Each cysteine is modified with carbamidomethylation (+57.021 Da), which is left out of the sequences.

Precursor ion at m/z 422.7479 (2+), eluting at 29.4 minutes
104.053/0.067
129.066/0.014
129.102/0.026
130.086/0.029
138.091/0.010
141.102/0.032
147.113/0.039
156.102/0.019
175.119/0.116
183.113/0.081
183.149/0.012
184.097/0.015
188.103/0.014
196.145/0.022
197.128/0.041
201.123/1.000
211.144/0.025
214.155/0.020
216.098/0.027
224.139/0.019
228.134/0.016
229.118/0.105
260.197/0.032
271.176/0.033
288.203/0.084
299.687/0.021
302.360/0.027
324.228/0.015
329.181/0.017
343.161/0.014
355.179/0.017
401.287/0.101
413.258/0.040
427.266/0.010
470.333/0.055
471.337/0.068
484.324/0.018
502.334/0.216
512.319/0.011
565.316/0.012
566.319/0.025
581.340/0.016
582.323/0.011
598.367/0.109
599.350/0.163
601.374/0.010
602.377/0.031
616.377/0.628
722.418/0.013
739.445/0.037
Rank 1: DLNTLLR
Chance of being right: 99%
PTMs: none; Theoretical neutral mass: 843.4814 Da; Error: -0.2 ppm; Bond coverage: 5 of 6; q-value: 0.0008
Explained peaks: y1 = 175.119 | y2 = 288.203 | y3 = 401.287 | y4 = 502.334 | y5 = 616.377 | b2 = 229.118 | b3 = 343.161 | y2-NH3 = 271.176 | y4-H2O = 484.324 | y5-H2O = 598.367 | y5-NH3 = 599.350 | y5-H2O 2+ = 299.687 | a2 = 201.123 | int(NT-CO) = 188.103 | int(NT) = 216.098 | int(LN) = 228.134 | int(LNT) = 329.181

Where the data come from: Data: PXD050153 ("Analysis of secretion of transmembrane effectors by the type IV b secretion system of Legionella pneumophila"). Derived from Legionella pneumophila. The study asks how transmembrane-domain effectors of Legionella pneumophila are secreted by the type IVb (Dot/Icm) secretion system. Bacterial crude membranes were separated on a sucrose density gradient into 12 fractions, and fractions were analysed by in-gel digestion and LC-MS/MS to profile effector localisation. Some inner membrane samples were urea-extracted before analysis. Protein cleavage by trypsin. Spectra were recorded on Q Exactive using HCD fragmentation.